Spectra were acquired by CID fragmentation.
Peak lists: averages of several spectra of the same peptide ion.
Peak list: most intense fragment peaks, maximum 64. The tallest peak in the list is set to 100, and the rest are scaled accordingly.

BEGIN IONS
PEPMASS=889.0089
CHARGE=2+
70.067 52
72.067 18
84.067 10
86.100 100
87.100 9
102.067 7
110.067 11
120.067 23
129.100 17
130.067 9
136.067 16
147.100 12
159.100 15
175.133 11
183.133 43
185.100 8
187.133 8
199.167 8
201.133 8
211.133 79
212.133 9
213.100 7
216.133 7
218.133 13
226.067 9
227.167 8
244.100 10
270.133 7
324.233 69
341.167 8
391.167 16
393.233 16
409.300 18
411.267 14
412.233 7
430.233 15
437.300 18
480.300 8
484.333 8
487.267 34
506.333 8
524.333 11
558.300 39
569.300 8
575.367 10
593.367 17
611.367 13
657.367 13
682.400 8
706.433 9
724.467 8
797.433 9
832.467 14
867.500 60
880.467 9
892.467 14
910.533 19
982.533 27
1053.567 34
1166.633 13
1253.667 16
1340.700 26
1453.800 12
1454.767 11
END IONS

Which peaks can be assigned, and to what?
m/z 430.23: y4
m/z 487.27: y5
m/z 558.30: y6
m/z 657.37: y7
m/z 867.50: y9
m/z 982.53: y10
m/z 1053.57: y11
m/z 1166.63: y12
m/z 1253.67: y13
m/z 1340.70: y14
m/z 1453.80: y15
m/z 832.47: y17 2+
m/z 324.23: b3
m/z 437.30: b4
m/z 524.33: b5
m/z 611.37: b6
m/z 724.47: b7
m/z 910.53: b9
m/z 129.10: y1-H2O
m/z 412.23: y4-H2O
m/z 506.33: b5-H2O
m/z 593.37: b6-H2O
m/z 706.43: b7-H2O
m/z 880.47: prec-NH3 2+
m/z 411.27: PILS internal
m/z 70.07: imm(P)
m/z 86.10: imm(L/I)

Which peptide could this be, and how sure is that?
1. IPILSSLADPLVAGPDAK [0.99]

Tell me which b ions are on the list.
b3, b4, b5, b6, b7 and b9.

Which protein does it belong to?
Na(+)/H(+) exchange regulatory cofactor NHE-RF3 (Pdzk1, Q9JJ40), residues 468 to 485.